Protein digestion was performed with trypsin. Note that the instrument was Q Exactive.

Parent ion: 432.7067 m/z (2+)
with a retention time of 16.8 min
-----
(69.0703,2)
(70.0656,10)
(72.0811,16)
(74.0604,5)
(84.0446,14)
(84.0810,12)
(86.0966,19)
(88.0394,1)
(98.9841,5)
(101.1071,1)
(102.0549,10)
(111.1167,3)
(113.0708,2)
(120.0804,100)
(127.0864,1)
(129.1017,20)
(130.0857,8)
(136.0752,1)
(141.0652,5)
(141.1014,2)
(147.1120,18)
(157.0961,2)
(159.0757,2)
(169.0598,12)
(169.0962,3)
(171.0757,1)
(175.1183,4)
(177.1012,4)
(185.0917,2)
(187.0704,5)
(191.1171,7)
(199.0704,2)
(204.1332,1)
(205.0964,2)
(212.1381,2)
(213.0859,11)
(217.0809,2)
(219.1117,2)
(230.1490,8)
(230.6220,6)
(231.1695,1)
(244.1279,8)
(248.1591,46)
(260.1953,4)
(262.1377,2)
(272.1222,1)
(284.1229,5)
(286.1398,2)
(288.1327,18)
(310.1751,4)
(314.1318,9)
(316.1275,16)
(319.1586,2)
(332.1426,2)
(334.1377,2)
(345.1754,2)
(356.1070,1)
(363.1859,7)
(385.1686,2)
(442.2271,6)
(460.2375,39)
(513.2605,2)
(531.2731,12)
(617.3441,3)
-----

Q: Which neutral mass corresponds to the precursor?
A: The m/z less the proton mass (1.00728), all multiplied by 2, is 863.399 Da.

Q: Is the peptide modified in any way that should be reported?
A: No, none.

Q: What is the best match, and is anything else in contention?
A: EGFAPDTK
Probability: 0.99

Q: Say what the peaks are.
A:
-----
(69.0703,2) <none>
(70.0656,10) <Imm-P>
(72.0811,16) <none>
(74.0604,5) <Imm-T>
(84.0446,14) <Imm-E-H2O>
(84.0810,12) <Imm-K-NH3>
(86.0966,19) <none>
(88.0394,1) <Imm-D>
(98.9841,5) <none>
(101.1071,1) <Imm-K>
(102.0549,10) <a1>
(111.1167,3) <none>
(113.0708,2) <none>
(120.0804,100) <Imm-F>
(127.0864,1) <none>
(129.1017,20) <y1-H2O>
(130.0857,8) <y1-NH3>
(136.0752,1) <none>
(141.0652,5) <none>
(141.1014,2) <internal-AP-CO>
(147.1120,18) <y1>
(157.0961,2) <none>
(159.0757,2) <a2>
(169.0598,12) <b2-H2O>
(169.0962,3) <internal-AP>
(171.0757,1) <none>
(175.1183,4) <none>
(177.1012,4) <internal-GF-CO>
(185.0917,2) <internal-PD-CO>
(187.0704,5) <b2>
(191.1171,7) <internal-FA-CO>
(199.0704,2) <internal-DT-H2O>
(204.1332,1) <none>
(205.0964,2) <internal-GF>
(212.1381,2) <none>
(213.0859,11) <internal-PD>
(217.0809,2) <internal-DT>
(219.1117,2) <internal-FA>
(230.1490,8) <y2-H2O>
(230.6220,6) <y4^2>
(231.1695,1) <none>
(244.1279,8) <none>
(248.1591,46) <y2>
(260.1953,4) <none>
(262.1377,2) <none>
(272.1222,1) <none>
(284.1229,5) <internal-APD>
(286.1398,2) <none>
(288.1327,18) <none>
(310.1751,4) <none>
(314.1318,9) <internal-PDT>
(316.1275,16) <b3-H2O>
(319.1586,2) <none>
(332.1426,2) <none>
(334.1377,2) <b3>
(345.1754,2) <y3-H2O>
(356.1070,1) <none>
(363.1859,7) <y3>
(385.1686,2) <internal-APDT>
(442.2271,6) <y4-H2O>
(460.2375,39) <y4>
(513.2605,2) <y5-H2O>
(531.2731,12) <y5>
(617.3441,3) <none>
-----

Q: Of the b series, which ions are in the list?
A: b2 and b3.